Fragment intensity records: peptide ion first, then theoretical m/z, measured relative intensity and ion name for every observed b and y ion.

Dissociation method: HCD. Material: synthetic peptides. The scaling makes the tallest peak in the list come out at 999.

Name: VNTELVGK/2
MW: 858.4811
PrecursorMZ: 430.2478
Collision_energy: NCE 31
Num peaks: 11
147.113 325 y1
204.134 683 y2
214.119 430 b2
303.203 504 y3
315.166 78 b3
416.287 427 y4
545.329 220 y5
557.293 94 b5
646.377 999 y6
656.361 57 b6
760.420 933 y7

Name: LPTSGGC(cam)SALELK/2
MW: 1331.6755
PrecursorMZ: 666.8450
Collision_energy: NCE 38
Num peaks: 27
147.113 716 y1
211.144 615 b2
260.197 931 y2
312.192 138 b3
389.239 375 y3
399.224 50 b4
410.715 45 y7++
439.226 13 y8++
456.245 25 b5
502.324 441 y4
511.253 26 y10++
513.267 16 b6
561.777 26 y11++
573.361 234 y5
610.303 358 y12++
660.393 339 y6
673.297 30 b7
760.329 42 b8
820.423 148 y7
831.367 202 b9
877.445 265 y8
934.466 518 y9
944.451 42 b10
1021.498 999 y10
1073.493 57 b11
1122.546 850 y11
1219.599 97 y12

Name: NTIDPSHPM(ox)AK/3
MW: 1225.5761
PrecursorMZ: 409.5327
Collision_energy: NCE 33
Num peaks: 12
147.113 569 y1
216.098 125 b2
218.150 100 y2
300.152 155 y5++
343.668 93 y6++
365.185 77 y3
392.195 848 y7++
449.708 241 y8++
462.238 999 y4
599.297 203 y5
686.329 251 y6
783.382 249 y7

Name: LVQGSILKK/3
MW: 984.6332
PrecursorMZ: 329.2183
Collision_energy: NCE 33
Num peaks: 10
147.113 999 y1
213.160 85 b2
251.192 27 y4++
275.208 542 y2
323.218 40 y6++
388.292 426 y3
501.376 99 y4
588.408 62 y5
645.429 267 y6
773.488 56 y7

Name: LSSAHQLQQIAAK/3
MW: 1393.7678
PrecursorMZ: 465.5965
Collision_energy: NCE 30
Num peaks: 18
147.113 200 y1
201.123 166 b2
218.150 178 y2
289.187 169 y3
402.271 91 y4
497.259 44 b9++
518.799 361 y9++
530.330 70 y5
554.317 73 y10++
589.320 75 b11++
597.833 377 y11++
624.310 114 b6
624.838 37 b12++
641.349 999 y12++
658.388 101 y6
771.472 145 y7
899.531 184 y8
993.511 41 b9

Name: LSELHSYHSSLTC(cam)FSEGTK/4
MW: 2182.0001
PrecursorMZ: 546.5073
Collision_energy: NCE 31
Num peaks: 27
147.113 221 y1
201.123 105 b2
248.160 66 y2
261.132 32 y5++
305.182 354 y3
330.166 60 b3
334.666 57 y6++
381.181 24 b10+++
414.681 78 y7++
418.875 19 b11+++
434.225 268 y4
452.558 26 b12+++
484.235 82 b8++
521.257 999 y5
571.267 369 b10++
580.309 29 b5
618.621 19 y16+++
627.809 242 b11++
668.325 769 y6
678.333 295 b12++
690.646 96 y18+++
758.348 173 b13++
758.840 111 y13++
828.356 309 y7
830.404 21 b7
929.403 101 y8
967.463 79 b8

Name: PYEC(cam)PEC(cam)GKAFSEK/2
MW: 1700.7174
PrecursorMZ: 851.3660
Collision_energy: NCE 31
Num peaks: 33
147.113 75 y1
261.123 500 b2
276.155 51 y2
363.187 183 y3
390.166 441 b3
510.256 102 y4
528.245 8 y9++
550.197 349 b4
576.771 157 y10++
581.293 145 y5
596.742 14 b10++
647.249 16 b5
656.787 223 y11++
709.388 33 y6
713.792 12 b12++
721.308 206 y12++
766.409 125 y7
776.292 61 b6
778.313 45 b13++
802.840 207 y13++
926.440 151 y8
936.323 30 b7
993.344 19 b8
1055.483 86 y9
1121.439 49 b9
1152.535 999 y10
1192.476 56 b10
1312.566 345 y11
1339.545 54 b11
1426.577 18 b12
1441.609 260 y12
1555.619 23 b13
1604.672 59 y13

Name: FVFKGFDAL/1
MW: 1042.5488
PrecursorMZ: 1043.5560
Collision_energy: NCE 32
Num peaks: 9
247.144 999 b2
394.213 220 b3
522.307 144 b4
579.329 453 b5
650.351 905 y6
726.397 345 b6
797.419 597 y7
841.424 381 b7
912.461 211 b8

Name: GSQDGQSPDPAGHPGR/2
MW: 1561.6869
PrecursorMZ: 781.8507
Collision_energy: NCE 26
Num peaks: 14
329.193 547 y3
388.146 73 b4
466.252 64 y4
523.274 60 y5
573.226 131 b6
588.281 265 y12++
660.258 183 b7
691.363 999 y7
709.824 152 y14++
872.338 296 b9
903.443 480 y9
990.475 298 y10
1175.555 53 y12
1234.508 331 b13

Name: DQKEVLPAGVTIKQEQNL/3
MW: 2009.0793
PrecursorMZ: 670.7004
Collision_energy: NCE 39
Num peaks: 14
132.102 631 y1
244.093 954 b2
246.145 480 y2
372.188 210 b3
405.721 135 b7++
441.240 110 b8++
501.230 964 b4
600.299 794 b5
626.351 159 b12++
713.383 999 b6
755.435 144 y14++
759.400 387 y6
938.494 425 b9
973.531 214 y8

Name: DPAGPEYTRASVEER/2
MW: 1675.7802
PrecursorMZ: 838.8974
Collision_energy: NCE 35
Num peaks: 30
175.119 90 y1
213.087 22 b2
284.124 27 b3
304.162 144 y2
341.146 11 b4
423.725 1 y7++
433.204 6 y3
438.198 1 b5
474.249 2 y8++
532.273 5 y4
555.781 30 y9++
567.241 4 b6
573.265 1 b11++
619.305 11 y5
620.302 2 y10++
668.828 15 y11++
687.320 1 b13++
690.342 24 y6
697.339 29 y12++
730.304 2 b7
732.857 24 y13++
781.384 999 y14++
846.443 2 y7
947.490 1 y8
987.453 1 b9
1110.554 2 y9
1244.591 2 b12
1373.633 10 b13
1393.671 1 y12
1502.676 5 b14